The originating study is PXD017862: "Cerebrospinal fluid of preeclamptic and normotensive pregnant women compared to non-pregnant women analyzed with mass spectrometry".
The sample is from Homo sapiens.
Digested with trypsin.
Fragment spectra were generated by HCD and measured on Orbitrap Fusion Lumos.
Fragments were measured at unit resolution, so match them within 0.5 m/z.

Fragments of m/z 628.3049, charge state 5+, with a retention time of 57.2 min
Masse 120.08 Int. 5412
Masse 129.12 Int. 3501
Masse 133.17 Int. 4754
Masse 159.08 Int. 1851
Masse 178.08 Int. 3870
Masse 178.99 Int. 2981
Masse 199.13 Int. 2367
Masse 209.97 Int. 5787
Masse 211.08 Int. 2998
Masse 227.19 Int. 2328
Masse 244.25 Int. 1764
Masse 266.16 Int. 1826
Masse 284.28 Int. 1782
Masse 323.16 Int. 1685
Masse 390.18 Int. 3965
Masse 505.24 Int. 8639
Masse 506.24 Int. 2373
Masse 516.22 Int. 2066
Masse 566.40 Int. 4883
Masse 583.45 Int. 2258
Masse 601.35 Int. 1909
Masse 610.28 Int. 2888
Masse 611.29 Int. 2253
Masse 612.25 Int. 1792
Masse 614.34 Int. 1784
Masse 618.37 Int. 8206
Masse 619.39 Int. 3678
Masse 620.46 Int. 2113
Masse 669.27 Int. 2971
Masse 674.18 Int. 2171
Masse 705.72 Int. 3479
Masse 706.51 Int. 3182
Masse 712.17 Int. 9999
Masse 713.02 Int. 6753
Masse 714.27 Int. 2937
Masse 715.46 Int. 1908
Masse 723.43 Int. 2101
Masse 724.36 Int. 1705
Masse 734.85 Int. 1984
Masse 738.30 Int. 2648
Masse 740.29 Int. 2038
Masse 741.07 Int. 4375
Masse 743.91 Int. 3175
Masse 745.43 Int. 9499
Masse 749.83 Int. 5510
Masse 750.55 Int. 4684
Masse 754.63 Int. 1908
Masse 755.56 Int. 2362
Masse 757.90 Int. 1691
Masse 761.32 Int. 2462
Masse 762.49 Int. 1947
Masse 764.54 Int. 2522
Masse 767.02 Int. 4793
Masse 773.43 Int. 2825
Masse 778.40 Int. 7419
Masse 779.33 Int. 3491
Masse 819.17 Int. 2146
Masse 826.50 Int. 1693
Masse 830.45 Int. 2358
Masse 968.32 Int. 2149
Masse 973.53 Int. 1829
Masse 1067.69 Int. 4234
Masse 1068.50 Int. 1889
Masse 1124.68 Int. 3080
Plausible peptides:
- HSTIFEN(deam)LANKADRDQYELLC(cam)LDNTR, 55%
- HSTIFENLAN(deam)KADRDQYELLC(cam)LDNTR, 10%
- HSTIFENLANKADRDQ(deam)YELLC(cam)LDNTR, 10%
- HSTIFENLANKADR(cit)DQYELLC(cam)LDNTR, 5%
- other, 20%
Species: Homo sapiens | Observed mass: 3136.488 Da
Peak labels for the first candidate:
120.08  imm F
390.18  y3
505.24  y4
506.24  y4 isotope
601.35  y5-NH3
618.37  y5
619.39  y5 isotope
669.27  b17+++
712.17  b18+++
749.83  b19+++
761.32  y6-NH3
778.40  y6
779.33  y6 isotope
830.45  b7
1067.69  b18++